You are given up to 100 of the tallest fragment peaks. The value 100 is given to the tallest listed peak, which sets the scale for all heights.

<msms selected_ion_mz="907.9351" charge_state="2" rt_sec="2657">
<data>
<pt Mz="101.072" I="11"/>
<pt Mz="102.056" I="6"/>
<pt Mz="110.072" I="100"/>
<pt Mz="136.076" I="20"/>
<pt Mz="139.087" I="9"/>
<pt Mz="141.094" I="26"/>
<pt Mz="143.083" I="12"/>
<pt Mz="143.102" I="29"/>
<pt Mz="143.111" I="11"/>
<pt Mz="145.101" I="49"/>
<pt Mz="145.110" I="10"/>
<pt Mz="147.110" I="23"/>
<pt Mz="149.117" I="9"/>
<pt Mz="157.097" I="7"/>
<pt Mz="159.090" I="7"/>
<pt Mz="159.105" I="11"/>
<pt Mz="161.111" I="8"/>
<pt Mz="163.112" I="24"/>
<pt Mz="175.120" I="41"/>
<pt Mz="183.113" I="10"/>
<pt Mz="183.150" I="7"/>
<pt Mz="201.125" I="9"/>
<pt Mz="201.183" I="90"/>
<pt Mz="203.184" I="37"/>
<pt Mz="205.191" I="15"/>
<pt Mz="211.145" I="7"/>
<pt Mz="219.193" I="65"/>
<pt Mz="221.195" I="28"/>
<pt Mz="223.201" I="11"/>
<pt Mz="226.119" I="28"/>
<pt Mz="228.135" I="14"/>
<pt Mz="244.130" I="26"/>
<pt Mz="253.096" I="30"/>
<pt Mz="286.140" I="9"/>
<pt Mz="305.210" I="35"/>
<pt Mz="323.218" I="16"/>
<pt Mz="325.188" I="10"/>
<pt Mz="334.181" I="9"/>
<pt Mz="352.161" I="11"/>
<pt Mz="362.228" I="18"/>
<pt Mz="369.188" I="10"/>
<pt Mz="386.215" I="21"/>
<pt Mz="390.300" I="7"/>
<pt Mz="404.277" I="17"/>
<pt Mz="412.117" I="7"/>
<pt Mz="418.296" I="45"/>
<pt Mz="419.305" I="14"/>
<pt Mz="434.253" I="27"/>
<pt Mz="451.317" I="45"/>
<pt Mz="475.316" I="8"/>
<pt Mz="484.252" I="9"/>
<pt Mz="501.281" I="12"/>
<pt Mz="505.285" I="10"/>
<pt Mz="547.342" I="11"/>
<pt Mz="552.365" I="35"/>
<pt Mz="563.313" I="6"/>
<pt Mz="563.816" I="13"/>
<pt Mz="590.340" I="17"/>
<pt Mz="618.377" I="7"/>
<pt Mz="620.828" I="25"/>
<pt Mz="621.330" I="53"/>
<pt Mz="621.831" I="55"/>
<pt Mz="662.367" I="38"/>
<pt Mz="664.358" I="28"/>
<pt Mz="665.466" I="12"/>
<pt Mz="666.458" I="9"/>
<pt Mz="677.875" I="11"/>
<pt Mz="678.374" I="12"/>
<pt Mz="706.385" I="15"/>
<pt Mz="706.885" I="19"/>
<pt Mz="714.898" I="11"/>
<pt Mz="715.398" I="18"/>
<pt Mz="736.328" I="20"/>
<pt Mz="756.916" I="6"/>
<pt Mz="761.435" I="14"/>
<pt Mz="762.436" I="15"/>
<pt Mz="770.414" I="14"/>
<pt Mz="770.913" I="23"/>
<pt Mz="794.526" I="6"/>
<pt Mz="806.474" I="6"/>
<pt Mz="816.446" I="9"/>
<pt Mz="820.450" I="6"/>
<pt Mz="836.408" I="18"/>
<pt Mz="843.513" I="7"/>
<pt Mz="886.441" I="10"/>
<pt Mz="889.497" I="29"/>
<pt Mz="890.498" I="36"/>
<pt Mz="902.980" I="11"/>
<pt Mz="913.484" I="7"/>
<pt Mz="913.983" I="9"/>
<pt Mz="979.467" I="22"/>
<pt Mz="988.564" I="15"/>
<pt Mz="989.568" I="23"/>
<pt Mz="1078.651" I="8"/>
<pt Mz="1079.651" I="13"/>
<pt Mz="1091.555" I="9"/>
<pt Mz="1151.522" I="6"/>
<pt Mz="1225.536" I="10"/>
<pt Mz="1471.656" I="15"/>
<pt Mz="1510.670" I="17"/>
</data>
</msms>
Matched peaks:
175.120	y1 +R
501.281	y4 +PTQ
979.467	y7 +WEY
1225.536	y9 +MD
362.228	b1 +[iTRAQ8plex]-G
475.316	b2 +L
590.340	b3 +D
836.408	b5 +MD
1151.522	b7 +WE
386.215	y3-H2O
484.252	y4-NH3
101.072	imm Q
102.056	imm E
136.076	imm Y
159.090	imm W
305.210	whole tag
Suggested sequence: [iTRAQ8plex]-GLDMDWEYPTQR (70%)
Neutral mass: 1813.856 Da

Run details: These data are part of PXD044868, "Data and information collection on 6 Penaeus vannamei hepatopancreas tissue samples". Species sampled: Penaeus vannamei. Recorded for this sample: material: hepatopancreas; treatment: white spot syndrome virus infection; time: 12 h post infection. The peptides result from digestion with trypsin. MS instrument: Q Exactive HF.